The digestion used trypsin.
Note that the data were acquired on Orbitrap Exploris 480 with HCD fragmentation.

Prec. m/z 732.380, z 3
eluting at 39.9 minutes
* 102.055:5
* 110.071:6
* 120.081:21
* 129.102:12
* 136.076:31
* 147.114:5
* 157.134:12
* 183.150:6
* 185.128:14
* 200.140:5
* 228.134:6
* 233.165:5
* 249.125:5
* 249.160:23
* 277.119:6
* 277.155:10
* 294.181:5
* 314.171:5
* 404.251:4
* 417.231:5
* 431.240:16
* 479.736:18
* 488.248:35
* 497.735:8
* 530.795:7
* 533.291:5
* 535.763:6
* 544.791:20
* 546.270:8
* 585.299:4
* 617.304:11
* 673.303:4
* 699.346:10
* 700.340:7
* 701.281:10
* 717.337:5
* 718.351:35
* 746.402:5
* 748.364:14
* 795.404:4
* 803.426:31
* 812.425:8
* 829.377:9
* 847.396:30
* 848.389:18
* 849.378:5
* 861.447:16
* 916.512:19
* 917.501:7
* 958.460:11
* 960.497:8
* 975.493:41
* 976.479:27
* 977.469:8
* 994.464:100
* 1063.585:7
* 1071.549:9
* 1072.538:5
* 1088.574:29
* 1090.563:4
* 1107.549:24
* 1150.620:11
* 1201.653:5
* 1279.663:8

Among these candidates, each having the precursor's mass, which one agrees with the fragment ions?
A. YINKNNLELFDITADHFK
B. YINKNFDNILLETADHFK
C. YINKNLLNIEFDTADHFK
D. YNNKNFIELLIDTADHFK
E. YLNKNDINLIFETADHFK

Candidate E.

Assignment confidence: 99%
Peak labels: 994.464 -> y8, 975.493 -> b8, 718.351 -> y6, 488.248 -> b8^2+, 136.076 -> Imm-Y, 847.396 -> y7, 1088.574 -> b9, 1107.549 -> y9, 249.160 -> a2, 120.081 -> Imm-F, 544.791 -> b9^2+, 479.736 -> b8-NH3^2+, 431.240 -> y3, 861.447 -> b7, 748.364 -> b6, 129.102 -> y1-H2O, 617.304 -> y5, 958.460 -> b8-NH3, 277.155 -> b2, 829.377 -> y7-H2O, 1071.549 -> b9-NH3, 497.735 -> y8^2+, 546.270 -> y4, 700.340 -> y6-H2O, 110.071 -> Imm-H, 228.134 -> int LN, 277.119 -> int FE, 102.055 -> Imm-E, 147.114 -> y1, 294.181 -> y2, 200.140 -> int LN-CO, 1201.653 -> b10, 249.125 -> int FE-CO
Likely interfering peptide: ALESFLGNVEGSLK, charge 2, m/z 732.39; its peaks: 185.128 -> b2, 314.171 -> b3, 404.251 -> y4, 533.291 -> y5, 746.402 -> y7, 803.426 -> y8, 916.512 -> y9, 1063.585 -> y10